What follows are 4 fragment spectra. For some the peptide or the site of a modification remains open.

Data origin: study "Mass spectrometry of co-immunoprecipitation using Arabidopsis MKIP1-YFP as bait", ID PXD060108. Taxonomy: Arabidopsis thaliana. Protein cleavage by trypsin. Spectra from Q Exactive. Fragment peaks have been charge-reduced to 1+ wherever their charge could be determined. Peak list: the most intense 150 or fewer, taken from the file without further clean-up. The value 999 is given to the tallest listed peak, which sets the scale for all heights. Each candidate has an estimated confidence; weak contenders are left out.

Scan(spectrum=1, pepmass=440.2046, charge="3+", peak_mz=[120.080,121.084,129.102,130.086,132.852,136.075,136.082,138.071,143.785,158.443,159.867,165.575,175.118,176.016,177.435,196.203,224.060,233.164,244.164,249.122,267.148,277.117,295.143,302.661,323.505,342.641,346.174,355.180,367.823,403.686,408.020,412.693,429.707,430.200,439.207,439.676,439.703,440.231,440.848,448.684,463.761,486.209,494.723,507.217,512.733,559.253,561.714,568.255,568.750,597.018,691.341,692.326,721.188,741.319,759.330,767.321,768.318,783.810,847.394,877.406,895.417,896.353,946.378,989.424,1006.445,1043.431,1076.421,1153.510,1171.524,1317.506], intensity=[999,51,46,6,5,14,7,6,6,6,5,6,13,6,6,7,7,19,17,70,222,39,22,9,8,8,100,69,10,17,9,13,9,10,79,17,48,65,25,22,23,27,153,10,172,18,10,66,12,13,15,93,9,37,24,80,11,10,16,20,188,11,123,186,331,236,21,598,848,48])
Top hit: FFEADSLLNPK with a calcium ion in place of two protons (+37.947 Da); the site is not settled
Estimated probability: 90%
Interpreted peaks: 120.080 is imm(F), 121.084 is imm(F) isotope, 129.102 is y1-H2O+, 130.086 is y1-NH3+, 244.164 is y2+, 249.122 is internal FE-CO, 267.148 is a2+, 277.117 is internal FE, 295.143 is b2+, 403.686 is y7-H2O++, 412.693 is y7++, 512.733 is y9++, 877.406 is y8-H2O+, 895.417 is y8+, 1006.445 is y9-H2O+, 1153.510 is y10-H2O+, 1171.524 is y10+

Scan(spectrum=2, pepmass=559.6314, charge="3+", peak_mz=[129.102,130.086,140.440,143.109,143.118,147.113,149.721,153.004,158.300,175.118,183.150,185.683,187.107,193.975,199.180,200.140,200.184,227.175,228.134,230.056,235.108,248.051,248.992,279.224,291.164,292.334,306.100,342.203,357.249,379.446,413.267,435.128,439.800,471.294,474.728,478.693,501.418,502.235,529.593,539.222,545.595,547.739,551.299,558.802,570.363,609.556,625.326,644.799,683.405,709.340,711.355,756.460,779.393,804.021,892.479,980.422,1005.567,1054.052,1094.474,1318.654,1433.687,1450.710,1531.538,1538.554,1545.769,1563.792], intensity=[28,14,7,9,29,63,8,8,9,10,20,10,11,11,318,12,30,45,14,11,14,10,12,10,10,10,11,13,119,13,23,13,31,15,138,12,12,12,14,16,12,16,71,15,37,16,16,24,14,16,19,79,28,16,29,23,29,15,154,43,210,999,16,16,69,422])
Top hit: IINSDEVQSVVNPIK plus a sodium ion in place of a proton (+21.982 Da), site not determined
Estimated probability: 90%
Interpreted peaks: 129.102 is y1-H2O+, 130.086 is y1-NH3+, 147.113 is y1+, 187.107 is internal SV, 199.180 is a2+, 200.140 is internal IN-CO, 200.184 is a2+ isotope, 227.175 is b2+, 228.134 is internal IN, 357.249 is y3+, 471.294 is y4+, 570.363 is y5+, 625.326 is y11++, 756.460 is y7+, 1318.654 is y12-H2O+, 1433.687 is y13-NH3+, 1450.710 is y13+, 1545.769 is y14-H2O+, 1563.792 is y14+

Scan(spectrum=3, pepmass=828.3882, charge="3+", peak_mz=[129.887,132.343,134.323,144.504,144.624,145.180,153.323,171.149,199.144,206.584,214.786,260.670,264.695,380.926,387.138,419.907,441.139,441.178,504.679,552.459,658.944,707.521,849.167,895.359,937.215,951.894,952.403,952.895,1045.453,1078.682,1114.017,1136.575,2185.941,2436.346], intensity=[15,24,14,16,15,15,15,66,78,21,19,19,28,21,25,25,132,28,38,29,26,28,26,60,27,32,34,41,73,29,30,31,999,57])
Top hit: VVVPSVITATGDQSNESNESNEGK with a sodium ion in place of a proton (+21.982 Da); the site is not settled
Estimated probability: 40%
Other possibilities: something else [60%]
Interpreted peaks: 171.149 is a2+, 199.144 is b2+, 895.359 is y17++, 951.894 is y18++, 952.403 is y18++ isotope, 2185.941 is y21+

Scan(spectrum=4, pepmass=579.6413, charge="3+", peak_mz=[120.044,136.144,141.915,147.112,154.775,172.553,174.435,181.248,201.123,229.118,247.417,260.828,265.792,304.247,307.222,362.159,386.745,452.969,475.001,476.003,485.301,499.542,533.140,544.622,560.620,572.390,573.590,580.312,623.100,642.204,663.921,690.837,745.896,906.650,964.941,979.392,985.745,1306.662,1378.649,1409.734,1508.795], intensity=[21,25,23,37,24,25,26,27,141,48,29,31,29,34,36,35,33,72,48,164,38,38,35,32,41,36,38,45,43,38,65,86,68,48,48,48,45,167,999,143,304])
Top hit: unidentified